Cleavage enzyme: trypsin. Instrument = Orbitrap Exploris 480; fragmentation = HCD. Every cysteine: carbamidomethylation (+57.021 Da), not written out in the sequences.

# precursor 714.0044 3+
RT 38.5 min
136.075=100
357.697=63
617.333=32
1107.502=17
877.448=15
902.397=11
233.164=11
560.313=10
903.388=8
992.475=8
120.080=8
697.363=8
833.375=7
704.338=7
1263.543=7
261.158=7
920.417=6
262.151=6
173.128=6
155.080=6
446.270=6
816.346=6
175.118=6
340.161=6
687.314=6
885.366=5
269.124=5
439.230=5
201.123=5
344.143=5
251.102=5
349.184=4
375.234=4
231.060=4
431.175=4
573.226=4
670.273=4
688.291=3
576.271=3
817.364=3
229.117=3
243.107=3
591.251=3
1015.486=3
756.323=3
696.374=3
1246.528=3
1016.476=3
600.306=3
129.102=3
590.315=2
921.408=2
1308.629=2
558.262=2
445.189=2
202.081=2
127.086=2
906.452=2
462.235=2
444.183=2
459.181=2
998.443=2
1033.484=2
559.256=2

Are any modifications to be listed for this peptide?
Nope.

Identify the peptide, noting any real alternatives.
1. IFNSNQESIDDYPGNAISR, probability 99%

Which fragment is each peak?
m/z 120.080: immonium F
m/z 127.086: internal PG-CO
m/z 136.075: immonium Y
m/z 155.080: internal PG
m/z 173.128: internal SI-CO
m/z 175.118: y1
m/z 201.123: internal SI
m/z 202.081: internal NS
m/z 229.117: internal ID
m/z 231.060: internal DD
m/z 233.164: a2
m/z 243.107: internal NQ
m/z 261.158: b2
m/z 262.151: y2
m/z 269.124: internal PGN
m/z 340.161: internal PGNA
m/z 344.143: internal IDD
m/z 349.184: y7-NH3++
m/z 357.697: y7++
m/z 375.234: y3
m/z 431.175: internal SIDD
m/z 439.230: y8++
m/z 444.183: internal NSNQ
m/z 445.189: internal ESID
m/z 446.270: y4
m/z 459.181: internal SNQE
m/z 462.235: b4
m/z 558.262: b5-H2O
m/z 560.313: y5
m/z 576.271: b5
m/z 600.306: y6-NH3
m/z 617.333: y6
m/z 696.374: y7-H2O
m/z 697.363: y7-NH3
m/z 704.338: b6
m/z 816.346: b7-NH3
m/z 833.375: b7
m/z 877.448: y8
m/z 902.397: b8-H2O
m/z 903.388: b8-NH3
m/z 992.475: y9
m/z 1015.486: b9-H2O
m/z 1033.484: b9
m/z 1107.502: y10
m/z 1246.528: b11-NH3
m/z 1263.543: b11

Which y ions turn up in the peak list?
y1, y2, y3, y4, y5, y6, y7, y8, y9 and y10.